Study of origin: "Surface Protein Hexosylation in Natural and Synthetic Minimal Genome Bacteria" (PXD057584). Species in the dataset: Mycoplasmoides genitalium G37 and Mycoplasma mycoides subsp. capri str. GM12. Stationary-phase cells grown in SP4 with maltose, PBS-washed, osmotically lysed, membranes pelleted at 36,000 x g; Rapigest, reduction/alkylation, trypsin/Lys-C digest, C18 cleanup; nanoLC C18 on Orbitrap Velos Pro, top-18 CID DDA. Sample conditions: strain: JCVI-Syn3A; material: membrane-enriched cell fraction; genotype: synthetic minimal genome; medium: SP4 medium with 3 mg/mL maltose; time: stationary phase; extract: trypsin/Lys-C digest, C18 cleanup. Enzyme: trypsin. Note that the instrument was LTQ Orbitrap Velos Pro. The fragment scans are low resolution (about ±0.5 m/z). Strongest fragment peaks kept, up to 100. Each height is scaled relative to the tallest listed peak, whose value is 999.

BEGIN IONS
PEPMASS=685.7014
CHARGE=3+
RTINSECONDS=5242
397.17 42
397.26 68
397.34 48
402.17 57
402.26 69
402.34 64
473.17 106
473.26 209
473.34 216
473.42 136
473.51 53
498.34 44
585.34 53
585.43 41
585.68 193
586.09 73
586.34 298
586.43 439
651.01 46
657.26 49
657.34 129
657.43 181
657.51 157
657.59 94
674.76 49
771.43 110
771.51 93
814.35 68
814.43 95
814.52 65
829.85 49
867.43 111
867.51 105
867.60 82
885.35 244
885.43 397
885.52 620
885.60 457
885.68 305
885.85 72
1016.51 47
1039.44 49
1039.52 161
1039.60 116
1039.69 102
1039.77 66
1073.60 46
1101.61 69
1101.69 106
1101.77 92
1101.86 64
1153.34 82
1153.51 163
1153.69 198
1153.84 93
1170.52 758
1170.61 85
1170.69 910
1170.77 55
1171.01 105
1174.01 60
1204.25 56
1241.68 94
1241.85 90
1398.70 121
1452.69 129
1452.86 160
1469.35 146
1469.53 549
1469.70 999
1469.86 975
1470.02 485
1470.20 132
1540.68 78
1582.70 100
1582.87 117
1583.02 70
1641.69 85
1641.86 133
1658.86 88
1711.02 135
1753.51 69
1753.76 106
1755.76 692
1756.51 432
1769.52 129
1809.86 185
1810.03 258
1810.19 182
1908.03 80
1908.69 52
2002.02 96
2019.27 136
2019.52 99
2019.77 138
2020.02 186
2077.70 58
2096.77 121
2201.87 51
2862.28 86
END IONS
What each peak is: 402.26 -> y4 | 473.34 -> y5 | 586.43 -> y6 | 657.43 -> y7 | 771.43 -> y8 | 885.60 -> y9 | 1016.51 -> y10 | 1073.60 -> y11 | 1241.68 -> y13 | 1658.86 -> y18 | 829.85 -> y18²⁺ | 397.26 -> b4 | 498.34 -> b5 | 585.34 -> b6 | 814.43 -> b9 | 1039.52 -> b12 | 1398.70 -> b15 | 1469.70 -> b16 | 1582.87 -> b17 | 1711.02 -> b19 | 1810.03 -> b20 | 1153.69 -> y12-NH3 | 1540.68 -> y17-NH3 | 1641.86 -> y18-NH3 | 867.43 -> b10-H2O or y9-H2O | 1170.52 -> b13 or y12 | 1452.69 -> b16-NH3 or y16-H2O
Call: IGILTSGGDAPGMNNAIAGVVK
Estimated confidence: 99%
Runners-up: nothing close
Modified residues: none
Calculated monoisotopic mass: 2054.0830 Da
Precursor error: -0.3 ppm
Explained intensity: 31%
Bonds covered: 14 of 21
Precursor neutral mass: 2054.082 Da
Order not fixed by the main ion series: I1-L4, G7-D9, A10-P11, V21-K22